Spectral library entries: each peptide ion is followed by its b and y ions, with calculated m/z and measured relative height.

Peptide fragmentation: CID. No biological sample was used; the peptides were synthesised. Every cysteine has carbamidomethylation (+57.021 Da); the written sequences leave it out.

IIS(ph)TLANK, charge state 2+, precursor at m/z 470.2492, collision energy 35
-----
147.113 = 60 [y1]
227.175 = 320 [b2]
261.156 = 60 [y2]
332.193 = 110 [y3]
357.165 = 20 [y6++]
394.174 = 50 [b3]
413.707 = 130 [y7++]
445.277 = 120 [y4]
495.221 = 110 [b4]
546.325 = 100 [y5]
608.305 = 40 [b5]
679.343 = 30 [b6]
713.323 = 1000 [y6]
793.386 = 60 [b7]
826.407 = 730 [y7]
-----

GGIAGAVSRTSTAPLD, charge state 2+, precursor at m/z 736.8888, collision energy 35
-----
344.182 = 530 [y3]
415.219 = 160 [y4]
427.230 = 20 [b6]
516.266 = 40 [y5]
526.298 = 50 [b7]
529.783 = 20 [b12++]
565.302 = 30 [b13++]
587.807 = 20 [y12++]
603.298 = 50 [y6]
613.330 = 100 [b8]
623.325 = 30 [y13++]
670.370 = 420 [b15++]
679.867 = 90 [y14++]
704.346 = 80 [y7]
708.378 = 30 [y15++]
769.432 = 70 [b9]
860.447 = 40 [y8]
870.479 = 60 [b10]
947.479 = 90 [y9]
957.511 = 70 [b11]
1046.548 = 40 [y10]
1058.559 = 240 [b12]
1129.596 = 1000 [b13]
1174.606 = 30 [y12]
-----

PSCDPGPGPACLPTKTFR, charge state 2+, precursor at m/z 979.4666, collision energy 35
-----
423.235 = 20 [y3]
460.150 = 60 [b4]
547.295 = 10 [y9++]
614.224 = 10 [b6]
652.378 = 10 [y5]
672.858 = 100 [y12++]
701.369 = 30 [y13++]
749.895 = 1000 [y14++]
768.298 = 20 [b8]
807.409 = 20 [y15++]
862.515 = 30 [y7]
887.424 = 20 [y16++]
892.411 = 20 [b17++]
930.940 = 20 [y17++]
936.388 = 60 [b10]
1022.545 = 30 [y8]
1190.635 = 60 [y10]
1209.503 = 30 [b12]
1247.656 = 10 [y11]
1344.709 = 50 [y12]
1401.731 = 20 [y13]
1498.783 = 220 [y14]
1535.698 = 10 [b15]
1783.814 = 30 [b17]
-----

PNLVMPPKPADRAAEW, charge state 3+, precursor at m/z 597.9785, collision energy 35
-----
205.097 = 50 [y1]
212.103 = 160 [b2]
325.187 = 190 [b3]
334.140 = 20 [y2]
405.177 = 10 [y3]
424.255 = 140 [b4]
458.220 = 280 [y8++]
476.214 = 20 [y4]
487.778 = 20 [b9++]
522.267 = 50 [y9++]
523.297 = 30 [b10++]
555.296 = 230 [b5]
570.793 = 50 [y10++]
580.810 = 140 [b11++]
619.320 = 920 [y11++]
632.315 = 60 [y5]
652.349 = 60 [b6]
658.861 = 30 [b12++]
684.840 = 1000 [y12++]
694.379 = 20 [b13++]
729.898 = 180 [b14++]
734.374 = 630 [y13++]
747.342 = 40 [y6]
749.401 = 50 [b7]
790.916 = 920 [y14++]
794.419 = 120 [b15++]
818.379 = 20 [y7]
847.938 = 340 [y15++]
877.496 = 40 [b8]
915.432 = 320 [y8]
1043.527 = 10 [y9]
1045.586 = 10 [b10]
1140.580 = 20 [y10]
1237.632 = 10 [y11]
-----

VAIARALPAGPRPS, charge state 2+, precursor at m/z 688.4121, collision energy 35
-----
203.103 = 40 [y2]
284.197 = 40 [b3]
341.188 = 10 [y7++]
355.234 = 40 [b4]
396.758 = 10 [b8++]
456.257 = 40 [y4]
509.314 = 10 [b11++]
511.335 = 180 [b5]
513.278 = 80 [y5]
546.817 = 60 [y11++]
582.372 = 160 [b6]
584.315 = 60 [y6]
587.364 = 1000 [b12++]
603.359 = 50 [y12++]
635.891 = 360 [b13++]
638.878 = 50 [y13++]
681.368 = 260 [y7]
695.456 = 230 [b7]
792.509 = 20 [b8]
794.452 = 200 [y8]
863.546 = 180 [b9]
865.489 = 410 [y9]
920.568 = 240 [b10]
1017.620 = 20 [b11]
1173.721 = 60 [b12]
-----

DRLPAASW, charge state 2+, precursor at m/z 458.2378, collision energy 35
-----
205.097 = 590 [y1]
272.135 = 50 [b2]
292.129 = 610 [y2]
356.193 = 70 [b7++]
363.166 = 80 [y3]
385.219 = 170 [b3]
400.724 = 20 [y7++]
434.203 = 20 [y4]
482.272 = 10 [b4]
531.256 = 160 [y5]
553.309 = 130 [b5]
624.346 = 760 [b6]
644.340 = 40 [y6]
711.378 = 1000 [b7]
-----

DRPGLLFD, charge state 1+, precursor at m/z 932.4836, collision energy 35
-----
652.378 = 30 [b6]
661.356 = 100 [y6]
799.446 = 330 [b7]
817.457 = 1000 [y7]
-----

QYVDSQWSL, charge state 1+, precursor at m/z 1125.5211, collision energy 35
-----
391.198 = 29 [b3]
405.213 = 59 [y3]
506.225 = 59 [b4]
533.272 = 88 [y4]
593.257 = 177 [b5]
620.304 = 88 [y5]
721.315 = 471 [b6]
735.331 = 88 [y6]
834.399 = 265 [y7]
907.394 = 1000 [b7]
994.427 = 824 [b8]
-----

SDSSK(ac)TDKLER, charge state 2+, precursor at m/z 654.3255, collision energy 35
-----
290.098 = 10 [b3]
304.162 = 20 [y2]
417.246 = 50 [y3]
466.264 = 60 [y7++]
509.780 = 70 [y8++]
545.341 = 210 [y4]
547.236 = 20 [b5]
553.296 = 1000 [y9++]
567.270 = 10 [b10++]
610.810 = 50 [y10++]
660.367 = 40 [y5]
761.415 = 160 [y6]
763.310 = 50 [b7]
931.521 = 90 [y7]
1004.490 = 20 [b9]
1018.553 = 30 [y8]
1105.585 = 10 [y9]
1133.532 = 50 [b10]
-----

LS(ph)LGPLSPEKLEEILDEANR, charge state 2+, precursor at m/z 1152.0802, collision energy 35
-----
489.242 = 90 [y4]
604.269 = 20 [y5]
717.353 = 30 [y6]
830.437 = 30 [y7]
926.986 = 50 [y16++]
955.497 = 70 [y17++]
959.479 = 30 [y8]
1012.039 = 40 [y18++]
1088.522 = 10 [y9]
1102.554 = 1000 [b10]
1201.606 = 30 [y10]
1329.701 = 30 [y11]
1555.796 = 90 [y13]
1642.828 = 40 [y14]
1814.919 = 10 [b16]
-----

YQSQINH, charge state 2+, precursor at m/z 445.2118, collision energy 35
-----
156.077 = 20 [y1]
270.120 = 40 [y2]
292.129 = 580 [b2]
363.680 = 40 [y6++]
379.161 = 40 [b3]
383.204 = 60 [y3]
507.220 = 20 [b4]
511.262 = 50 [y4]
598.294 = 1000 [y5]
620.304 = 30 [b5]
726.353 = 20 [y6]
734.347 = 10 [b6]
-----